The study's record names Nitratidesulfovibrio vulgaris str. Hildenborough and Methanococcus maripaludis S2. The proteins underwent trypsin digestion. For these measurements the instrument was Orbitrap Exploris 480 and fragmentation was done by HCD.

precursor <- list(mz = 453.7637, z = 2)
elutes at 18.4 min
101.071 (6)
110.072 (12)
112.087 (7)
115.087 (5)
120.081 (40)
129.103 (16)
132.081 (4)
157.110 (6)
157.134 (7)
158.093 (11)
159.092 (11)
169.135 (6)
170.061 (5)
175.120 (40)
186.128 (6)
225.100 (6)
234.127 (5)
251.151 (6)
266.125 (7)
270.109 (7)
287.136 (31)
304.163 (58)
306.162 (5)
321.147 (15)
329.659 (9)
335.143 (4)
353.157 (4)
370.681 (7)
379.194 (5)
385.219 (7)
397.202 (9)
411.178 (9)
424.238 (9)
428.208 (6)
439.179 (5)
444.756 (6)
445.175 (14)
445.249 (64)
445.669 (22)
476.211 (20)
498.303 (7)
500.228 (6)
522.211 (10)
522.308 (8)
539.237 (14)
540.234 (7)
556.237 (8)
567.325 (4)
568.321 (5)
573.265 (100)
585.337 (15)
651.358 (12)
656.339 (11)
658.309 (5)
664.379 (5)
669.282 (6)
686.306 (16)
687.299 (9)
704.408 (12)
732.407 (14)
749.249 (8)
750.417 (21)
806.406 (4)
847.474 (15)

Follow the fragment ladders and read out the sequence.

For precursor m/z 453.7637 and charge 2+: neutral mass 905.513 Da.

y series from the C-terminal end, starting value H2O + H+ (19.018):
y1 175.120: +156.102 = R
y 522.308: +347.188 = an unassigned stretch
y 651.358: +129.050 = E
y 750.417: +99.059 = V
From the last y ion up to MH+: 156.10 = R

The b ions, taken from the N-terminus, build up from a proton (1.007):
b 385.219: +384.212 = an unassigned stretch
b 498.303: +113.084 = L/I
b 585.337: +87.034 = S
b 732.407: +147.070 = F
How far from the last b ion to MH+ minus water? 156.10 = R

Calculated mass 905.508 Da; matched peptide RVELSFR. The ladders do not distinguish L from I.

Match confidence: 99%
Assigned peaks:
112.087: imm R-NH3
120.081: imm F
157.110: y1-H2O
158.093: y1-NH3
175.120: y1
385.219: b3
444.756: precursor-H2O^2
445.249: precursor-NH3^2
498.303: b4
522.308: y4
567.325: b5-H2O
585.337: b5
651.358: y5
704.408: a6
732.407: b6
750.417: y6
Probably co-isolated: WSHQFVPGDER (3+, m/z 453.22): y2 304.163, b3 411.178, y4 476.211, b4 539.237, y5 573.265, b5 686.306